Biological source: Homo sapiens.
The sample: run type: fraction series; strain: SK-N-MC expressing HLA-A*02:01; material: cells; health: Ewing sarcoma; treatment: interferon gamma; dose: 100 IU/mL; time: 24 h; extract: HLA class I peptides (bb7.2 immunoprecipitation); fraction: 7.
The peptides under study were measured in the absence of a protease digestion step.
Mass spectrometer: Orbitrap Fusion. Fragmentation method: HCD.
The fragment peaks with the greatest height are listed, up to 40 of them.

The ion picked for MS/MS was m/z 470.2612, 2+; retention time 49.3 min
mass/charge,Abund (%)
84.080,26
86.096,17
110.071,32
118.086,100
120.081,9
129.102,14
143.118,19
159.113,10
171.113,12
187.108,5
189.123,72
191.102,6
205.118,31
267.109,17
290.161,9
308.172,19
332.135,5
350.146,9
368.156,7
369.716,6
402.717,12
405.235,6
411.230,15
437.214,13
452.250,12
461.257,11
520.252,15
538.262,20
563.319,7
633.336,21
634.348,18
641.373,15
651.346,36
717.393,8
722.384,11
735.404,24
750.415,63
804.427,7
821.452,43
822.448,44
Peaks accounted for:
- 118.086: y(1)+ +V
- 205.118: y(2)+ +S
- 563.319: b(5)+
- 735.404: b(7)+ +AT
- 187.108: y(2)-H2O+
- 717.393: b(7)-H2O+
- 804.427: b(8)-H2O+
- 402.717: b(8)-H2O++
- 461.257: prec-H2O++
- 84.080: imm K-NH3
- 86.096: imm L/I
- 120.081: imm F
Leading candidate: KLSSFATSV
Match confidence: 98%
PTMs: none; Molecular formula: C42H70N10O14; Error: +0.6 ppm; Explained intensity: 31%; From protein: Microtubule-associated protein 1A (MAP1A, P78559); Protein positions: 837-845; Neutral mass: 938.508 Da; Order taken from the database: K1-F5, A6-T7